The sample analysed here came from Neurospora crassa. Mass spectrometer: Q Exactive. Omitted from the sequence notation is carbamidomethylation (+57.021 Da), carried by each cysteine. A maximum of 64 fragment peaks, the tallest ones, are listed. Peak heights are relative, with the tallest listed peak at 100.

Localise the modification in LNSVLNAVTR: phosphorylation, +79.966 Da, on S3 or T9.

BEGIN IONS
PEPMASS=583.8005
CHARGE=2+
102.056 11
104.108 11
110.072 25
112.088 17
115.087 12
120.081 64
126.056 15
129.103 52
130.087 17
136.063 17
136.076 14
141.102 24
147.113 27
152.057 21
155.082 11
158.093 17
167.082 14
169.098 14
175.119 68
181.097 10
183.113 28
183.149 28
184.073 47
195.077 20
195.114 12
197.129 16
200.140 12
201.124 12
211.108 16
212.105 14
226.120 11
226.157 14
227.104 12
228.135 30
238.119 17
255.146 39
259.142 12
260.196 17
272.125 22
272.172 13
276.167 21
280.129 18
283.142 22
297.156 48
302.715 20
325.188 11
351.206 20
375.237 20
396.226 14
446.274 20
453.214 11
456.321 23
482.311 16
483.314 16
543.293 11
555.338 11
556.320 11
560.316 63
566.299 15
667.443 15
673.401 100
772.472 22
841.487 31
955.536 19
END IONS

It is on S3, making the peptide LNS(ph)VLNAVTR. Modification at S3 explains y(5) at 560.316, y(6) at 673.401 and y(7) at 772.472; modification at T9 does not.

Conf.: 0.99
Peak annotations:
112.088: immonium R-17
158.093: y(1)-17
175.119: y(1)
200.140: a(2)
211.108: b(2)-17
228.135: b(2)
259.142: y(2)-17
276.167: y(2)
297.156: b(3)-98
375.237: y(3)
396.226: b(4)-98
446.274: y(4)
543.293: y(5)-17
560.316: y(5)
673.401: y(6)
772.472: y(7)
841.487: y(8)-98
955.536: y(9)-98